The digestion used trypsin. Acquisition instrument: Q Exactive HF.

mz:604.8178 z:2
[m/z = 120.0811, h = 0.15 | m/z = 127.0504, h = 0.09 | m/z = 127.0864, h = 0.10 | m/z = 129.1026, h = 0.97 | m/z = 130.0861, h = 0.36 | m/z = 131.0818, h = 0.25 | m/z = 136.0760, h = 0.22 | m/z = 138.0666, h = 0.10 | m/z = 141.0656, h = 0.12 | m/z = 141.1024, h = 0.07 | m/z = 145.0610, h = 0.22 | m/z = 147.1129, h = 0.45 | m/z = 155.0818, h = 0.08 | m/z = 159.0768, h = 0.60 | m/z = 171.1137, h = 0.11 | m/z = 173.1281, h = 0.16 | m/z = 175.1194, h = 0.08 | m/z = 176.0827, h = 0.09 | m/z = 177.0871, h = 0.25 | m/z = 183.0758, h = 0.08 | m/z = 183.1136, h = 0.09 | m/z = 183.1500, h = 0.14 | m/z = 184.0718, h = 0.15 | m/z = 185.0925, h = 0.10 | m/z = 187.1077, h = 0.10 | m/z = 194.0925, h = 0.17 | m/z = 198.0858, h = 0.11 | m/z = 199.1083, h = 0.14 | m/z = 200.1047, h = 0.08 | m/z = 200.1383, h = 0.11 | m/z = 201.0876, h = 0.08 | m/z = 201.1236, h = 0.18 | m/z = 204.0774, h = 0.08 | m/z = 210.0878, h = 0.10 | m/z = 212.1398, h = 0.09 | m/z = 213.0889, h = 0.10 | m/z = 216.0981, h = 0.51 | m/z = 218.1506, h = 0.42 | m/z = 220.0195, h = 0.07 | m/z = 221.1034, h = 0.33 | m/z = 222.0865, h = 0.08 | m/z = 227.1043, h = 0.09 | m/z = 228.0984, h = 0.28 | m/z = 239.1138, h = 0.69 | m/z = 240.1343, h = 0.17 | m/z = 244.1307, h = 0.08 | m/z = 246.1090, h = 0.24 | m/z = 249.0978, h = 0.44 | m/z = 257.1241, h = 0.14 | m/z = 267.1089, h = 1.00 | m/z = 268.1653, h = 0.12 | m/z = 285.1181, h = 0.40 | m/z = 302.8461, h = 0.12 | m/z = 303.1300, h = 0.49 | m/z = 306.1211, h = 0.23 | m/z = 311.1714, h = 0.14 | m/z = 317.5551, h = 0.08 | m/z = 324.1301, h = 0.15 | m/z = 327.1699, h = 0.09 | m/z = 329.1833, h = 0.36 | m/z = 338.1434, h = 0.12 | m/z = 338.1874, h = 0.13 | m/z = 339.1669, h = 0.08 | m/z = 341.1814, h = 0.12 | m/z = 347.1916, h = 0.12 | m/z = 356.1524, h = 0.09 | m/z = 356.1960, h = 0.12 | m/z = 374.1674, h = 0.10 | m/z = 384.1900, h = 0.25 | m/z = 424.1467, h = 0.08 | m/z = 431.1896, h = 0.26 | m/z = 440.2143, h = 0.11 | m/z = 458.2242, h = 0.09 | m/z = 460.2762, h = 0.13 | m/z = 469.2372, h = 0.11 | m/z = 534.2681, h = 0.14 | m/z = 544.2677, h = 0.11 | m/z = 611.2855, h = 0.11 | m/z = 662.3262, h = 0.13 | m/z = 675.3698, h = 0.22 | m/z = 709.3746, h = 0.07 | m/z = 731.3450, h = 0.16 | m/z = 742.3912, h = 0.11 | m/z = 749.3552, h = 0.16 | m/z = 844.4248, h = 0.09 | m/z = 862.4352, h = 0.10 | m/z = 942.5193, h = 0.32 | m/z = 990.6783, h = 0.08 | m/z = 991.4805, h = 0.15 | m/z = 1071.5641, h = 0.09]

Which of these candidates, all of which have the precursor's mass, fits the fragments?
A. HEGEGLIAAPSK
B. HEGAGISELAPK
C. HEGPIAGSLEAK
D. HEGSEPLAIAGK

HEGPIAGSLEAK, listed as C. For the b and y ions, the match counts are 5 for A, 5 for B, 15 for C and 5 for D.

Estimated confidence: very high
Peaks accounted for: 267.1089 b2, 129.1026 y1-H2O, 239.1138 a2, 216.0981 internal AGS, 147.1129 y1, 249.0978 b2-H2O, 218.1506 y2, 130.0861 y1-NH3, 329.1833 y3-H2O, 942.5193 y10, 306.1211 b3-H2O, 675.3698 y7, 201.1236 y2-NH3, 749.3552 b8, 731.3450 b8-H2O, 324.1301 b3, 991.4805 b10, 534.2681 b5, 662.3262 b7, 460.2762 y4, 338.1874 y7²⁺, 347.1916 y3, 268.1653 internal GPI, 200.1383 y2-H2O, 198.0858 internal AGS-H2O, 862.4352 b9, 1071.5641 y11, 844.4248 b9-H2O